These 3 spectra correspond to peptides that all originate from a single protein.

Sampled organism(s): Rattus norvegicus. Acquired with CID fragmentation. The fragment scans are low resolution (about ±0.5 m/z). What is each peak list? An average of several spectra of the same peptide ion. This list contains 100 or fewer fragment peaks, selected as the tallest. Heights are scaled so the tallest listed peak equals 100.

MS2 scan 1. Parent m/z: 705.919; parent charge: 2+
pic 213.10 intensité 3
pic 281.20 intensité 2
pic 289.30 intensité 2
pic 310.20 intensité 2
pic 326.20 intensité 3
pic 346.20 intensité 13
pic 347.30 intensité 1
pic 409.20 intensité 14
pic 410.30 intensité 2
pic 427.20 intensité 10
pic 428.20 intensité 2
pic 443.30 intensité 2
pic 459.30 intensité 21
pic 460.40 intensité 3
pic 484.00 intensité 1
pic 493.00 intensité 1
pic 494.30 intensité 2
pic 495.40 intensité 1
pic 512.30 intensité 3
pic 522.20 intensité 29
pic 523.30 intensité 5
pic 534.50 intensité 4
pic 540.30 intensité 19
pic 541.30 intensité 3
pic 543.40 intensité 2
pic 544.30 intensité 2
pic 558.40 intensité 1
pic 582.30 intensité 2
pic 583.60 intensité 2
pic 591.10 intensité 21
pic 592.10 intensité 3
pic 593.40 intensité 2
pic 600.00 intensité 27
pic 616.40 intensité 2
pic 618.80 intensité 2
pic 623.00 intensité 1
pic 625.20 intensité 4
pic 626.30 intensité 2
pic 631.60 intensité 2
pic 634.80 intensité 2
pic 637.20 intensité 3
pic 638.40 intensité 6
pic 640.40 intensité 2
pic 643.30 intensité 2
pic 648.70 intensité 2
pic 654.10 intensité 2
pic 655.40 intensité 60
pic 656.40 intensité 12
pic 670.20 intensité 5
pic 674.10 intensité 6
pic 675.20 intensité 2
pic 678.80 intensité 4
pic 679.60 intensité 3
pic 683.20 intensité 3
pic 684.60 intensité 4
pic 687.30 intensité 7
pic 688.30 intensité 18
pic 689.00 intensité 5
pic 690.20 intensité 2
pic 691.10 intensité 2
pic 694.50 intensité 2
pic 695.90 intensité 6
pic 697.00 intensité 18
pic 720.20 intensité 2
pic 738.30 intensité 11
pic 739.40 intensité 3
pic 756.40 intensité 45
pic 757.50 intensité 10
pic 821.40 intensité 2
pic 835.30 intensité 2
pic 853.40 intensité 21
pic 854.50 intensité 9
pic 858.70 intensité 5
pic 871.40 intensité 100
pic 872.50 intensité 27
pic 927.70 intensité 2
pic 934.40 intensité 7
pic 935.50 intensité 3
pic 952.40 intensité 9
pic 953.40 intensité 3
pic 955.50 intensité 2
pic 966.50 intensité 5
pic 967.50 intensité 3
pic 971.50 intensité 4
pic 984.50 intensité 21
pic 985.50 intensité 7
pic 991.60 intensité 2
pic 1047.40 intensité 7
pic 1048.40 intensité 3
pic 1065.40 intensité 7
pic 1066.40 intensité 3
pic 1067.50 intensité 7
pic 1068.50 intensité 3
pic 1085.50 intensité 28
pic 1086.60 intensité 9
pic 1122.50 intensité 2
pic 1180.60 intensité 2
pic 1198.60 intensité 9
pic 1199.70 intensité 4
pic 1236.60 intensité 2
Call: LVITIDTPVLGNR
Conf.: 99%
Peak labels: 346.20 is y3, 459.30 is y4, 655.40 is y6, 756.40 is y7, 871.40 is y8, 984.50 is y9, 1085.50 is y10, 543.40 is y10++, 1198.60 is y11, 600.00 is y11++, 213.10 is b2, 326.20 is b3, 427.20 is b4, 540.30 is b5, 952.40 is b9, 1236.60 is b12, 966.50 is y9-H2O, 1067.50 is y10-H2O, 409.20 is b4-H2O, 522.20 is b5-H2O, 512.30 is a5, 738.30 is b7-H2O or y7-H2O, 853.40 is b8 or y8-H2O, 697.00 is prec-H2O++, 410.30 is b4-H2O iso1, 428.20 is b4 iso1, 460.40 is y4 iso1, 656.40 is y6 iso1, 757.50 is y7 iso1, 872.50 is y8 iso1, 953.40 is b9 iso1, 985.50 is y9 iso1, 1086.60 is y10 iso1, 1199.70 is y11 iso1

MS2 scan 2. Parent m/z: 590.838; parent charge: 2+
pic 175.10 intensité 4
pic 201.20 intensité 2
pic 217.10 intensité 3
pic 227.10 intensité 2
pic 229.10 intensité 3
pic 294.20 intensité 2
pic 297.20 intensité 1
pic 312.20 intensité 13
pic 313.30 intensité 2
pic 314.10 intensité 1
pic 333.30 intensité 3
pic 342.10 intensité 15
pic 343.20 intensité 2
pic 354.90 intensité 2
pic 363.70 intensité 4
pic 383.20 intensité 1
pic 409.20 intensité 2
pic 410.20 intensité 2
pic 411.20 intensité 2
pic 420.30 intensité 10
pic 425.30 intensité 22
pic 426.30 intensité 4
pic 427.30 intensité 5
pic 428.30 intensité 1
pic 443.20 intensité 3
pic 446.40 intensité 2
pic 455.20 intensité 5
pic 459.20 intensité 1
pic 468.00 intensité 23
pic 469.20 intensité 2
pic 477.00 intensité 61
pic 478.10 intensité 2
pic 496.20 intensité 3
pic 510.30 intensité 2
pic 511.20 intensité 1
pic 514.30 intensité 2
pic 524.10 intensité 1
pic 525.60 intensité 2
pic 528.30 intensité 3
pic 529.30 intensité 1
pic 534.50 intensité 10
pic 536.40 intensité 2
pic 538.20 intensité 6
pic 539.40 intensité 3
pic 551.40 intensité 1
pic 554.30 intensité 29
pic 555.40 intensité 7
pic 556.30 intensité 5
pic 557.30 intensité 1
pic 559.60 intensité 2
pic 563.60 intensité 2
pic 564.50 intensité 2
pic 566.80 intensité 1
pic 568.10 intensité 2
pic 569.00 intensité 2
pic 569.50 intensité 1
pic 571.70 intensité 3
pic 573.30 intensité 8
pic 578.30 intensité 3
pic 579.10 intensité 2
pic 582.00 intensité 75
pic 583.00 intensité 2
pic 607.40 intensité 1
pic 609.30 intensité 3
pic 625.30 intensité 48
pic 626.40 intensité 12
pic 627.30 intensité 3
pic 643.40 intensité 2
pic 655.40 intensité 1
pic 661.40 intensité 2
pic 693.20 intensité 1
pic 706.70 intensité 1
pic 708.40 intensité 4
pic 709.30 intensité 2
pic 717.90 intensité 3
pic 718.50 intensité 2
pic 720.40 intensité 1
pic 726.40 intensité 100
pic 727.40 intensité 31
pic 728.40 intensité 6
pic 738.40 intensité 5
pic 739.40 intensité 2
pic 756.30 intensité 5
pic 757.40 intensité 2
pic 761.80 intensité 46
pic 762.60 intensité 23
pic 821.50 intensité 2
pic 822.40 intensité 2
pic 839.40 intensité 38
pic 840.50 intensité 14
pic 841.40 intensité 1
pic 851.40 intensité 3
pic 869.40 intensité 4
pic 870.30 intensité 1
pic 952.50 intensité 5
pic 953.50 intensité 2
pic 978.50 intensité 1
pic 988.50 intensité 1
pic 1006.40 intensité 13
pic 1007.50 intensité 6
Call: LDILTAELHR
Conf.: 99%
Peak labels: 175.10 is y1, 312.20 is y2, 425.30 is y3, 554.30 is y4, 625.30 is y5, 726.40 is y6, 363.70 is y6++, 839.40 is y7, 420.30 is y7++, 952.50 is y8, 477.00 is y8++, 534.50 is y9++, 229.10 is b2, 342.10 is b3, 455.20 is b4, 556.30 is b5, 627.30 is b6, 756.30 is b7, 869.40 is b8, 1006.40 is b9, 294.20 is y2-H2O, 708.40 is y6-H2O, 821.50 is y7-H2O, 468.00 is y8-H2O++, 538.20 is b5-H2O, 609.30 is b6-H2O, 738.40 is b7-H2O, 851.40 is b8-H2O, 427.30 is a4, 528.30 is a5, 582.00 is prec-H2O++, 426.30 is y3 iso1, 555.40 is y4 iso1, 557.30 is b5 iso1, 626.40 is y5 iso1, 727.40 is y6 iso1, 739.40 is b7-H2O iso1, 757.40 is b7 iso1, 840.50 is y7 iso1, 870.30 is b8 iso1, 953.50 is y8 iso1, 1007.50 is b9 iso1

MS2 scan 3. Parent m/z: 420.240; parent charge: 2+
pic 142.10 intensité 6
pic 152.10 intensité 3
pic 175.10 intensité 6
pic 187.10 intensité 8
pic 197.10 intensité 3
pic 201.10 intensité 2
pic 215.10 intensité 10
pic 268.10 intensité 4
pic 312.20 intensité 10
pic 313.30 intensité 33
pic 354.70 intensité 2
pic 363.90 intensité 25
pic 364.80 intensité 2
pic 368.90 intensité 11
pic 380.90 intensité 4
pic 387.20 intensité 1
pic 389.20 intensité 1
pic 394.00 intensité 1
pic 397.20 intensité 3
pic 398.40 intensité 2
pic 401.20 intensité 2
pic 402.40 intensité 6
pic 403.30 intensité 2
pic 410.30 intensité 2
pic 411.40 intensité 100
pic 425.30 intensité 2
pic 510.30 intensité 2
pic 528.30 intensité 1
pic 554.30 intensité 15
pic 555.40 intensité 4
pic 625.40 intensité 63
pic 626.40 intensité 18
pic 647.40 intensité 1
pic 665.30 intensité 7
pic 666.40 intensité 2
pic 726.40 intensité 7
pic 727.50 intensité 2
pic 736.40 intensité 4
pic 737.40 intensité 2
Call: LTAELHR
Conf.: 99%
Peak labels: 175.10 is y1, 312.20 is y2, 425.30 is y3, 554.30 is y4, 625.40 is y5, 313.30 is y5++, 726.40 is y6, 363.90 is y6++, 215.10 is b2, 528.30 is b5, 665.30 is b6, 354.70 is y6-H2O++, 197.10 is b2-H2O, 268.10 is b3-H2O, 397.20 is b4-H2O, 510.30 is b5-H2O, 187.10 is a2, 411.40 is prec-H2O++, 555.40 is y4 iso1, 626.40 is y5 iso1, 666.40 is b6 iso1, 727.50 is y6 iso1

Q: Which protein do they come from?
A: 2-Hydroxyacid oxidase 2 (Hao2, Q07523).

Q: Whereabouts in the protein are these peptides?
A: LVITIDTPVLGNR (153-165), LDILTAELHR (321-330), LTAELHR (324-330).

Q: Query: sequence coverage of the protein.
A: They cover 23 of 353 residues (7%).